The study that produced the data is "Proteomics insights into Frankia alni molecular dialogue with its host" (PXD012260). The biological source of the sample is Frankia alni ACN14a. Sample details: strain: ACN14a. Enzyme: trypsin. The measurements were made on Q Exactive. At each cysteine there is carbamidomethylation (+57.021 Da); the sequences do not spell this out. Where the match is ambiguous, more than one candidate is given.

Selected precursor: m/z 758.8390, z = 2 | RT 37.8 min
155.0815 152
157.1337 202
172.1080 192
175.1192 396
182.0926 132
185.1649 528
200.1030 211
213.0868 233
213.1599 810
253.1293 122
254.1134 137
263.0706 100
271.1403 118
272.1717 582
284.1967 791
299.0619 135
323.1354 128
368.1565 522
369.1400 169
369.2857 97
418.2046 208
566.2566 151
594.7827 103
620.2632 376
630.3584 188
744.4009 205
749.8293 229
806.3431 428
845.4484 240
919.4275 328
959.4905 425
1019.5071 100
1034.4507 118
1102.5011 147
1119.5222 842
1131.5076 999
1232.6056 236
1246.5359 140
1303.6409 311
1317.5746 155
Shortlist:
#1 QAADPDLWSDQDR (firm)
Mods: none | Chemical formula: C63H93N19O25 | Calculated monoisotopic mass: 1515.6590 Da | Mass error: +2.9 ppm | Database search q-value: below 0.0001 | Source protein: Peptide chain release factor 2 (prfB, Q0RR11) | Species: Frankia alni | Observed mass: 1515.663 Da
Annotation:
y9 1131.5076
b4-18 368.1565
y6 806.3431
y1 175.1192
y5 620.2632
y7 919.4275
int(DP) 213.0868
prec-18(2+) 749.8293
b2 200.1030
y3 418.2046
a2 172.1080
b4-17 369.1400
y11 1317.5746
y9(2+) 566.2566
y10 1246.5359
b3-17 254.1134
b2-18 182.0926
b3-18 253.1293
y8 1034.4507
b3 271.1403
Looks chimeric with: VLAICNTNGSTIPR (2+), giving b2 213.1599, y2 272.1717, b3 284.1967, y6 630.3584, y7 744.4009, y8 845.4484, y9 959.4905, y10 1119.5222, y11 1232.6056, y12 1303.6409